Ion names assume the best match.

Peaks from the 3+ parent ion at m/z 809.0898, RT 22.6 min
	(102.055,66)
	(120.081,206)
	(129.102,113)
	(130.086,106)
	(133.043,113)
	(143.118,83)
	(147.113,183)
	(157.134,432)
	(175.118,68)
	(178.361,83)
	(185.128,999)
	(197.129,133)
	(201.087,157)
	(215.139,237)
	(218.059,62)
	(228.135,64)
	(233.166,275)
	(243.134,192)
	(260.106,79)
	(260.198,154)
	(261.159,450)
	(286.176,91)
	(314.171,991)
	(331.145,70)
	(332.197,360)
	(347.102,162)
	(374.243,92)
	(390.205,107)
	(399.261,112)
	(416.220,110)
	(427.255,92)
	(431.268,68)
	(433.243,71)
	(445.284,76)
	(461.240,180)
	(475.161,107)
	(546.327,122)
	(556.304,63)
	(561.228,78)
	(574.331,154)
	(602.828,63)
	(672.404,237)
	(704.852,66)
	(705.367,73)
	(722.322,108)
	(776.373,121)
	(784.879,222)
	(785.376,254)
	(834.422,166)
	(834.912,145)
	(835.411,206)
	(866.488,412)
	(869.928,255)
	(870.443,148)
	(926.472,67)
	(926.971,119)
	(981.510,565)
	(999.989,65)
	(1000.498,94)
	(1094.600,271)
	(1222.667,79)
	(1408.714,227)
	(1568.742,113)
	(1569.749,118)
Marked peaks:
m/z 102.055: imm E
m/z 120.081: imm F
m/z 129.102: y1-H2O
m/z 130.086: y1-NH3
m/z 133.043: imm C(cam)
m/z 147.113: y1
m/z 157.134: a2
m/z 185.128: b2
m/z 201.087: internal AE
m/z 215.139: internal EI-CO
m/z 218.059: internal C[Carbamidomethyl]G
m/z 228.135: internal NL
m/z 233.166: internal IF-CO
m/z 243.134: internal EI
m/z 260.106: internal VC[Carbamidomethyl]
m/z 260.198: y2
m/z 261.159: internal IF
m/z 286.176: a3
m/z 314.171: b3
m/z 331.145: internal AVC[Carbamidomethyl]
m/z 332.197: internal FIA
m/z 347.102: internal C[Carbamidomethyl]GE
m/z 374.243: internal IFI
m/z 390.205: internal EIF
m/z 399.261: a4
m/z 427.255: b4
m/z 431.268: internal FIAV
m/z 445.284: internal IFIA
m/z 461.240: internal AEIF
m/z 475.161: internal C[Carbamidomethyl]GEQ
m/z 546.327: a5
m/z 556.304: b5-H2O
m/z 574.331: b5
m/z 602.828: y11-H2O++
m/z 672.404: y6
m/z 704.852: y13++
m/z 776.373: y14-NH3++
m/z 784.879: y14++
m/z 785.376: y14++ isotope
m/z 834.422: y15++
m/z 866.488: y8
m/z 869.928: y16++
m/z 926.472: y17++
m/z 926.971: y17++ isotope
m/z 981.510: y9
m/z 999.989: y18++
m/z 1000.498: y18++ isotope
m/z 1094.600: y10
m/z 1222.667: y11
m/z 1408.714: y13
m/z 1568.742: y14
m/z 1569.749: y14 isotope
Top hit: LAEIFIAVC[Carbamidomethyl]GEQLDGHGQNLIK - 0.99
PTMs: carbamidomethylation on C9
Chemical formula: C107H173N29O33S
Calculated monoisotopic mass: 2424.2471 Da
Precursor error: +0.2 ppm
Intensity explained: 89%
Bond coverage: 15 of 21
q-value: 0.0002
Protein match: ATP synthase subunit delta (atpH, Q9KNH2)
Precursor neutral mass: 2424.248 Da
Order not shown by the fragments: L1-A2, G10-E11, G15-H16, G17-L20

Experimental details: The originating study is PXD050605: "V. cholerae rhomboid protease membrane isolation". The sample material stems from Vibrio cholerae O1 biovar El Tor str. N16961. Sample conditions: strain: N16961; material: membrane fraction; fraction: gel band 10. Enzyme used for proteolysis: trypsin. Instrument used: Orbitrap Fusion Lumos.